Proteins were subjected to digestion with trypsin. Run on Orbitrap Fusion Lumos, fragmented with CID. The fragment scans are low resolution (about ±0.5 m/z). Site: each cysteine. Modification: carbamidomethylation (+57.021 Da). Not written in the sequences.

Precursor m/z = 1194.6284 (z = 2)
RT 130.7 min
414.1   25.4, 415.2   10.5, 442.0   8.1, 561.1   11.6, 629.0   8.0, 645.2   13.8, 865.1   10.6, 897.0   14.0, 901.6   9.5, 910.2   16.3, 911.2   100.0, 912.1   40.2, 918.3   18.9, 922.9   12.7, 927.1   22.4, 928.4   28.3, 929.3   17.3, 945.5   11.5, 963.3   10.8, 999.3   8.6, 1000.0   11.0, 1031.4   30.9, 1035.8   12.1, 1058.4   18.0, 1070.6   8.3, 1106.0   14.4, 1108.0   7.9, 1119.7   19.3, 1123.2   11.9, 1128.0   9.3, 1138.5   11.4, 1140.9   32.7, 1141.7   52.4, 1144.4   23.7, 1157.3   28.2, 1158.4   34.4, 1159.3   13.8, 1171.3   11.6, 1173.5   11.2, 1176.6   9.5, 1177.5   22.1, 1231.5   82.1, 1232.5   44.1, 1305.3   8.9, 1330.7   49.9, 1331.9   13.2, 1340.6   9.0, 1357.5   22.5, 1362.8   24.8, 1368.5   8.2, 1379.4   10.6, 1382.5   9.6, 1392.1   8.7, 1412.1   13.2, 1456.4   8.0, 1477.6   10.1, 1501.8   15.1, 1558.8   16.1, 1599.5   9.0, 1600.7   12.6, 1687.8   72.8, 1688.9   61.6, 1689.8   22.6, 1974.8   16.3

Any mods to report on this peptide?
The answer is no.

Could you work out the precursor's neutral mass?
That works out to 2387.242 Da: (m/z − 1.00728) × 2.

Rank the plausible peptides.
LVDEDEPLFVSLIEDLFPGIK
ID confidence: 99%
Runners-up: nothing close

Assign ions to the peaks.
414.1 = y4, 561.1 = y5, 911.2 = b8, 912.1 = b8 13C, 918.3 = y8, 1031.4 = y9, 1058.4 = b9, 1138.5 = y20(2+), 1144.4 = y10, 1157.3 = b10, 1231.5 = y11, 1232.5 = y11 13C, 1330.7 = y12, 1331.9 = y12 13C, 1357.5 = b12, 1477.6 = y13, 1599.5 = b14, 1687.8 = y15, 1688.9 = y15 13C, 1974.8 = b17

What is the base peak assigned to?
Ion: b8. m/z: 911.2. Corresponds to the first 8 residues (LVDEDEPL), charge 1+.

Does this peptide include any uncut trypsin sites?
No, none.

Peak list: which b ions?
b8, b9, b10, b12, b14 and b17.